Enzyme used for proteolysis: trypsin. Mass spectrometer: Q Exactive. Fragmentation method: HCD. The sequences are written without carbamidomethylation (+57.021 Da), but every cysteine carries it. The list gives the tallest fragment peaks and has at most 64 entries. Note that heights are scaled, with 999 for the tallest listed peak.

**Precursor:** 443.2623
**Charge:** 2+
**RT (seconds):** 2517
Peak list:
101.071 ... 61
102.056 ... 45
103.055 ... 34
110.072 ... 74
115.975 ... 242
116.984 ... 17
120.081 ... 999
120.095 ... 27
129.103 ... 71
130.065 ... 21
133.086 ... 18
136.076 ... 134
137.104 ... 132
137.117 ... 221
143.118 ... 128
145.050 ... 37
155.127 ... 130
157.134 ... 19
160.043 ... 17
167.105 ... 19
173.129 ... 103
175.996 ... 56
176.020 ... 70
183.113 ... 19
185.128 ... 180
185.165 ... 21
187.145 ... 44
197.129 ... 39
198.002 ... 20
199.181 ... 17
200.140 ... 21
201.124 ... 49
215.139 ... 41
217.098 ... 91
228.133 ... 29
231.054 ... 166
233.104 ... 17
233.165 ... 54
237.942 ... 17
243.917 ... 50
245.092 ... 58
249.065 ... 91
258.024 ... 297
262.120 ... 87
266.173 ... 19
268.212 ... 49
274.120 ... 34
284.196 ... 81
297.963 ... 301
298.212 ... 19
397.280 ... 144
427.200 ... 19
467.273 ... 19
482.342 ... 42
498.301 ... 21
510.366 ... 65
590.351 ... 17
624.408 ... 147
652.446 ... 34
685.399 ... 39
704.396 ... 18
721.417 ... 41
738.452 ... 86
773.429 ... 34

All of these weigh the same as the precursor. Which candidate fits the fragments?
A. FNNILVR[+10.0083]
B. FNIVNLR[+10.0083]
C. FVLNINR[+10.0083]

Candidate A. Looking at matched b and y ions, we get 7 for A, 5 for B and 2 for C.

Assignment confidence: 99%
What each peak is: [(185.128, "y1"), (284.196, "y2"), (397.280, "y3"), (510.366, "y4"), (624.408, "y5"), (738.452, "y6"), (262.120, "b2"), (245.092, "b2-17"), (120.081, "immonium F")]